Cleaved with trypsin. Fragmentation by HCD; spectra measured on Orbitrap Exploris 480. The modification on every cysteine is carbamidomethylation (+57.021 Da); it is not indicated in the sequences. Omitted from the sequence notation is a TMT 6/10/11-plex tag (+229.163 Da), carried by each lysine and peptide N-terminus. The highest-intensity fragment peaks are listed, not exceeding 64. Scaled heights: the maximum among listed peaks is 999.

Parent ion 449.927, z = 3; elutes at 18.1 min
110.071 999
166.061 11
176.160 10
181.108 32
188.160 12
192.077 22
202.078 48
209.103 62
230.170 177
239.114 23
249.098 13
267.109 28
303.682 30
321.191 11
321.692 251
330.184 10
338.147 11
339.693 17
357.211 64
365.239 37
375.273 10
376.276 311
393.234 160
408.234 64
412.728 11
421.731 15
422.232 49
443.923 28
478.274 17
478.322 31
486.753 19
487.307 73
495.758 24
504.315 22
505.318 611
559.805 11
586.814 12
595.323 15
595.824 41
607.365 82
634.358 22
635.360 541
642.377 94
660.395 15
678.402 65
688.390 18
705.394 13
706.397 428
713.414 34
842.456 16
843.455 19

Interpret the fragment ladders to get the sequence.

The precursor ion (m/z 449.927, charge 3+) has a neutral mass of 1346.759 Da.

We read the y series from the C-terminus, starting from water plus a proton (19.018):
y1 376.276: +357.258 = K(+229.16)
y2 505.318: +129.042 = E
y3 642.377: +137.059 = H
y4 713.414: +71.037 = A
y5 842.456: +129.042 = E
MH+ - last y ion: 505.31 = possibly L/I + Y, after taking off the terminal +229.16 (order not shown)

Take a proton (1.007) as the start and read the b series from the N-terminus:
b1 393.234: +392.227 = Y with the terminal +229.16
b3 635.360: +242.126 = possibly E + L/I (order not shown)
b4 706.397: +71.037 = A
b5 843.455: +137.058 = H
Final b -> MH+ less water: 486.30 = possibly E + K(+229.16) (order not shown)

Between the cleavages of b 393.234 and y 842.456, by the precursor mass: 113.08 = L/I

The match is the peptide YLEAHEK. Its calculated mass is 1346.760 Da. The steps do not tell L from I, so the letters chosen there are not shown by the ladders.

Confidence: 99%
Annotated peaks:
m/z 110.07: immonium H
m/z 181.11: int(AH-CO)
m/z 209.10: int(AH)
m/z 230.17: tag ion
m/z 239.11: int(HE-CO)
m/z 249.10: int(HE-H2O)
m/z 267.11: int(HE)
m/z 321.69: y3++
m/z 338.15: int(EAH)
m/z 357.21: y4++
m/z 365.24: a1
m/z 376.28: y1
m/z 393.23: b1
m/z 412.73: y5-H2O++
m/z 421.73: y5++
m/z 422.23: b5++
m/z 443.92: p-H2O+++
m/z 478.27: y6++
m/z 478.32: a2
m/z 486.75: b6++
m/z 487.31: y2-H2O
m/z 505.32: y2
m/z 607.37: a3
m/z 635.36: b3
m/z 642.38: y3
m/z 678.40: a4
m/z 688.39: b4-H2O
m/z 706.40: b4
m/z 713.41: y4
m/z 842.46: y5
m/z 843.46: b5